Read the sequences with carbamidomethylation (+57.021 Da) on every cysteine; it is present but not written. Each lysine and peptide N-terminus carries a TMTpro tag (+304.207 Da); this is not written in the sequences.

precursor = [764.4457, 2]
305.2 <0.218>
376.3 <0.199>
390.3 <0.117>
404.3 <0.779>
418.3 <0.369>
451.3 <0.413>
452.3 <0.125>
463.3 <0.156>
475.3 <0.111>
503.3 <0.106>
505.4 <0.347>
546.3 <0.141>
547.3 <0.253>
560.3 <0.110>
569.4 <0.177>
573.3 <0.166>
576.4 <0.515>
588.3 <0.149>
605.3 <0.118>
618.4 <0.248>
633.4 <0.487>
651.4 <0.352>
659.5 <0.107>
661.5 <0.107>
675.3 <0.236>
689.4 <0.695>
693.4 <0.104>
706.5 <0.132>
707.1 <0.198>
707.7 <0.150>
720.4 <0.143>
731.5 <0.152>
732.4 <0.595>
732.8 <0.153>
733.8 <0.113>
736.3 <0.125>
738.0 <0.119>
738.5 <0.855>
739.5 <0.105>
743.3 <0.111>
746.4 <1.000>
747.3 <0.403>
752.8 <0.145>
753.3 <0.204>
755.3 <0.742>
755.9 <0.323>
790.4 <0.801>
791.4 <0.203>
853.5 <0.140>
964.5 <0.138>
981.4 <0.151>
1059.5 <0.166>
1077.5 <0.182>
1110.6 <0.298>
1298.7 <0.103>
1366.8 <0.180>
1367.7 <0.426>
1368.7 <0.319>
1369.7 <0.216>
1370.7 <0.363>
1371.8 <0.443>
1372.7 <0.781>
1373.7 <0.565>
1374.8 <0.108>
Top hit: LEQDSSLK (confidence 99%)
Mods: only the fixed ones; Calculated mass: 1526.8801 Da; Explained intensity: 34%; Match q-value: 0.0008; From protein: Putative ribosome-binding factor A, mitochondrial (RBFA, Q8N0V3); Residues: 286-293; Neutral mass: 1526.877 Da; Stretches of unproven order: none
Fragment assignments:
  390.3 a1
  418.3 b1
  451.3 y1
  452.3 y1 isotope
  547.3 b2
  633.4 y3-H2O
  651.4 y3
  675.3 b3
  738.5 y4
  739.5 y4 isotope
  755.3 precursor-H2O²⁺
  790.4 b4
  791.4 b4 isotope
  853.5 y5
  964.5 b6
  981.4 y6
  1059.5 b7-H2O
  1077.5 b7
  1110.6 y7

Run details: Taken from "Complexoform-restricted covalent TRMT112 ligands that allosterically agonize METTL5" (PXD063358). This one is from Homo sapiens. Sample conditions: strain: Ramos; material: cells; extract: streptavidin enrichment of probe-labelled proteins (protein-directed ABPP); method: TMT multiplex, MS3, Orbitrap; multiplexed conditions: DMSO or competitors FWG-1A, FWG-1B, FWG-2A, FWG-2B (50 µM, 3 h) followed by alkyne probes FWG-3A, FWG-3B, FWG-4A, FWG-4B (10 µM, 1 h); fraction: 06. Proteins were digested with trypsin. Precursors were fragmented using CID. Fragment m/z values are accurate only to about 0.5.